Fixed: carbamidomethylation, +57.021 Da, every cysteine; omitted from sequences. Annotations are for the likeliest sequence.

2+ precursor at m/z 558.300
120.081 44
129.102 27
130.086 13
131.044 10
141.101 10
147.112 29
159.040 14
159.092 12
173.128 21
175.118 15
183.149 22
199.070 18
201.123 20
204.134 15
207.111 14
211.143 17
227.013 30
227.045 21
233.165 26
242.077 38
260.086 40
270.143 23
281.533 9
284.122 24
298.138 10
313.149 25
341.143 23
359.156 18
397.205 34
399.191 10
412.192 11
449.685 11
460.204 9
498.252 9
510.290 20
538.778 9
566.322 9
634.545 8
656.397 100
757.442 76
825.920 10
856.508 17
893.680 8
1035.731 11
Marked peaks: y1 (147.112), y6 (656.397), y7 (757.442), y8 (856.508), b1 (159.040), b2 (260.086), b3 (359.156), b4 (460.204), y1-H2O (129.102), y1-NH3 (130.086), b2-H2O (242.077), b3-H2O (341.143), a1 (131.044), internal TV-CO (173.128), internal TV (201.123), internal PGE (284.122), internal PGEL (397.205), internal PGELL (510.290)
Possible identities: {"(carb)-DTVTPGELLK": "85%"}
Molecular formula: C48H82N12O18; Intensity explained: 57%; Protein: Epiplakin (EPPK1, P58107); Protein's organism: Homo sapiens; Order not shown by the fragments: P5-L9

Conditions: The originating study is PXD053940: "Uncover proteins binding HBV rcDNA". The sample originates from Homo sapiens. Conditions of this sample: strain: HepG2-NTCP-K7; material: cell extract; time: 5 min; extract: streptavidin bead pull-down, urea elution. The enzyme used for digestion was trypsin. The spectra come from Orbitrap Exploris 480, and fragmentation was by HCD.